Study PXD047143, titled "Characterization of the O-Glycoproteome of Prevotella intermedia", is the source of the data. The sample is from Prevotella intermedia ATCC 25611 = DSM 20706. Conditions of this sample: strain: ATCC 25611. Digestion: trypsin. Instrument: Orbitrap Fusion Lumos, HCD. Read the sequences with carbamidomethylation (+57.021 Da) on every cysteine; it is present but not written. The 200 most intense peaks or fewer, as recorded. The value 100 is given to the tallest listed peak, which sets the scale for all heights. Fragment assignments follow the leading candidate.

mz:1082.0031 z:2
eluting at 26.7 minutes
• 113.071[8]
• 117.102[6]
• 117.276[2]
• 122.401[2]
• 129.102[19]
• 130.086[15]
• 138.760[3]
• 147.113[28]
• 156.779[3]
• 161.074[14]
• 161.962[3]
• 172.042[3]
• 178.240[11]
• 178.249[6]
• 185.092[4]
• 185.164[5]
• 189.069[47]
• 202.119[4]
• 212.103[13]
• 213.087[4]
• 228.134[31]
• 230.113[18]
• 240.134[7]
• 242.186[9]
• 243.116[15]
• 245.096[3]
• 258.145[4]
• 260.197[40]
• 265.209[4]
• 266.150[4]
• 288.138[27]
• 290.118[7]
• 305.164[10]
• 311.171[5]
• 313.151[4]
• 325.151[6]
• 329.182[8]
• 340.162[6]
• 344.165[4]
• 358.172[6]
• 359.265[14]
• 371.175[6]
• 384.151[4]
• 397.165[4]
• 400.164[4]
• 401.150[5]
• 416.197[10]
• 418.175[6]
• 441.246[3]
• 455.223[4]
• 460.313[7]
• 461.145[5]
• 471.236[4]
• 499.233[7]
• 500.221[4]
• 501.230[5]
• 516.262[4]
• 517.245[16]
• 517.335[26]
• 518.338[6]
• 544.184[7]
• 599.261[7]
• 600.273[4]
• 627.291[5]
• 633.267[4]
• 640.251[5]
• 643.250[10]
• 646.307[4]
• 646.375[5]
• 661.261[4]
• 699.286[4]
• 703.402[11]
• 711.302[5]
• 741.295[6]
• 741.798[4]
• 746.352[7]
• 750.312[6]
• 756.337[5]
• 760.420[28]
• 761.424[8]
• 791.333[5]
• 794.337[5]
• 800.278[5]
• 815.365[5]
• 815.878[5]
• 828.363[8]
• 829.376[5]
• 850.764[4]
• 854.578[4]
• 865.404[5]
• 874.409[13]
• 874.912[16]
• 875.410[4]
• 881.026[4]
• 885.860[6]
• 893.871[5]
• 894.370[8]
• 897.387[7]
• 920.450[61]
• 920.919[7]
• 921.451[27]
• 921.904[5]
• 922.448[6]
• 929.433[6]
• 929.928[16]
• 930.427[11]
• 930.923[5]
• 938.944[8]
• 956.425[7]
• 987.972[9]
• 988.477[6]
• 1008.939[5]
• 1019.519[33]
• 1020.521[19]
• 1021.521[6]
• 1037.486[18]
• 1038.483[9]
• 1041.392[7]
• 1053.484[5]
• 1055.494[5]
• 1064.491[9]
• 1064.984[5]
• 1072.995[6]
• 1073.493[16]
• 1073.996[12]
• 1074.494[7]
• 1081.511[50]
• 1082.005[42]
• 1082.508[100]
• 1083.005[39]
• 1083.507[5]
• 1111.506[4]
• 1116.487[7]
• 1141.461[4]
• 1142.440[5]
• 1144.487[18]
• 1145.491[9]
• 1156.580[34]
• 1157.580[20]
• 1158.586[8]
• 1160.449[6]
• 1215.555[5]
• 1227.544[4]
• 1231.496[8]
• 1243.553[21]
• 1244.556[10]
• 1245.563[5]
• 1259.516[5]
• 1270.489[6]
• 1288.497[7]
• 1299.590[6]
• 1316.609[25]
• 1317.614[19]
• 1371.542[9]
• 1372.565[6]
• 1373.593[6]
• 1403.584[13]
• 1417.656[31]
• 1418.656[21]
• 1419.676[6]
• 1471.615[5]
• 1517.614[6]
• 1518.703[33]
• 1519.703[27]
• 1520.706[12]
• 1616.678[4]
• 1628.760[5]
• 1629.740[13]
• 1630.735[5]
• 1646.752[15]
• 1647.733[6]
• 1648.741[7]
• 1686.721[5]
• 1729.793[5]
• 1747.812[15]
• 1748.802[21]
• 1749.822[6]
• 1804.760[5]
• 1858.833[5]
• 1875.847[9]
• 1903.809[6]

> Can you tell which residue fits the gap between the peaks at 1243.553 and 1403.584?
A gap of 160.031 fits cysteine (C) with carbamidomethylation, residue mass 160.031.

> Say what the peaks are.
147.113 is y1 +K | 260.197 is y2 +I | 359.265 is y3 +V | 460.313 is y4 +T | 517.335 is y5 +G | 646.375 is y6 +E | 703.402 is y7 +G | 760.420 is y8 +G | 920.450 is y9 +C | 1019.519 is y10 +V | 1156.580 is y11 +H | 1316.609 is y12 +C | 1417.656 is y13 +T | 1518.703 is y14 +T | 1646.752 is y15 +Q | 1747.812 is y16 +T | 874.409 is y16++ | 987.972 is y18++ +VQ | 1053.484 is y19++ +M | 189.069 is b2 +GM | 288.138 is b3 +V | 416.197 is b4 +Q | 517.245 is b5 +T | 746.352 is b7 +QT | 1144.487 is b10 +TCH | 1243.553 is b11 +V | 1403.584 is b12 +C | 1903.809 is b18 | 129.102 is y1-H2O | 130.086 is y1-NH3 | 242.186 is y2-H2O | 1299.590 is y12-NH3 | 1628.760 is y15-H2O | 1629.740 is y15-NH3 | 815.365 is y15-NH3++ | 1729.793 is y16-H2O | 865.404 is y16-H2O++ | 1858.833 is y17-NH3 | 929.433 is y17-H2O++ | 929.928 is y17-NH3++ | 499.233 is b5-H2O | 500.221 is b5-NH3 | 627.291 is b6-H2O | 750.312 is b14-H2O++ | 893.871 is b17-H2O++ | 161.074 is a2 | 1116.487 is a10 | 1215.555 is a11 | 1072.995 is parent-H2O++ | 1073.493 is parent-NH3++ | 1082.005 is parent++ | 202.119 is internal QT-CO | 212.103 is internal QT-H2O | 228.134 is internal VQ | 230.113 is internal QT | 240.134 is internal GTV-H2O | 258.145 is internal GTV | 311.171 is internal VQT-H2O | 329.182 is internal VQT | 340.162 is internal QTQ-H2O | 358.172 is internal QTQ | 397.165 is internal CHV | 518.338 is y5 13C | 761.424 is y8 13C | 874.912 is y16++ 13C | 875.410 is y16++ 13C2 | 894.370 is b17-H2O++ 13C | 921.451 is y9 13C | 922.448 is y9 13C2 | 930.427 is y17-NH3++ 13C | 930.923 is y17-NH3++ 13C2 | 988.477 is y18++ 13C | 1020.521 is y10 13C | 1021.521 is y10 13C2 | 1073.996 is parent-NH3++ 13C | 1074.494 is parent-NH3++ 13C2 | 1082.508 is parent++ 13C | 1083.005 is parent++ 13C2 | 1083.507 is parent++ 13C3 | 1145.491 is b10 13C | 1157.580 is y11 13C | 1158.586 is y11 13C2 | 1244.556 is b11 13C | 1245.563 is b11 13C2 | 1317.614 is y12 13C | 1418.656 is y13 13C | 1519.703 is y14 13C | 1520.706 is y14 13C2 | 1630.735 is y15-NH3 13C | 1748.802 is y16 13C

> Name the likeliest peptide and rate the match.
GMVQTQTTCHVCGGEGTVIK
How sure: almost certain, 99%

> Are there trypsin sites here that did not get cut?
Zero.

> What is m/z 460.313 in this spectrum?
m/z: 460.313 | Ion: y4 | Description: the last 4 residues (TVIK), charge 1+

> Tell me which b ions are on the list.
b2, b3, b4, b5, b7, b10, b11, b12 and b18.